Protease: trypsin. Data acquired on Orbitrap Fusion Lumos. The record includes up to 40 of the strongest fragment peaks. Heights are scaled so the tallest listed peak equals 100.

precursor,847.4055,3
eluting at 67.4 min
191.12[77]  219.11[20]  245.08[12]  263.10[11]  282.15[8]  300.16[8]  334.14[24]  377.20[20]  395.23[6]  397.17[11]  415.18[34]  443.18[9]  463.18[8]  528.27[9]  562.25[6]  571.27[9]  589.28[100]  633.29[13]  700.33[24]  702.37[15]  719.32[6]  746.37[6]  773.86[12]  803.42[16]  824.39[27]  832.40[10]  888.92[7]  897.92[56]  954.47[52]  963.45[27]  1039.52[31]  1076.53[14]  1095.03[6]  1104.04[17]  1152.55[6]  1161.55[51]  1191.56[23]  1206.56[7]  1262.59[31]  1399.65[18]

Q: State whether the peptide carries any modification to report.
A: Yes, report acetylation on K5 and carbamidomethylation on C14.

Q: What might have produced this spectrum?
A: AFDEK[Acetyl]LFTFHADIC[Carbamidomethyl]TLPDTEK (prob. 0.90)

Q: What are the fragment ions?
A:
a2	191.12
b2	219.11
internal DE	245.08
internal FD	263.10
internal EK[Acetyl]-18	282.15
internal EK[Acetyl]	300.16
b3	334.14
y3	377.20
internal DEK[Acetyl]-18	397.17
internal DEK[Acetyl]	415.18
internal PDTE	443.18
b4	463.18
internal DEK[Acetyl]L	528.27
internal FDEK[Acetyl]	562.25
y5	589.28
b5	633.29
y12(2+)	700.33
y6	702.37
b6	746.37
y13(2+)	773.86
y7	803.42
y14(2+)	824.39
y15-18(2+)	888.92
y15(2+)	897.92
y16(2+)	954.47
y8	963.45
y17(2+)	1039.52
y9	1076.53
y18-18(2+)	1095.03
y18(2+)	1104.04
y19-18(2+)	1152.55
y19(2+)	1161.55
y10	1191.56
y11	1262.59
y12	1399.65

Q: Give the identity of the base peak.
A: Assignment for m/z 589.28: y5, i.e. the last 5 residues (PDTEK), charge 1+.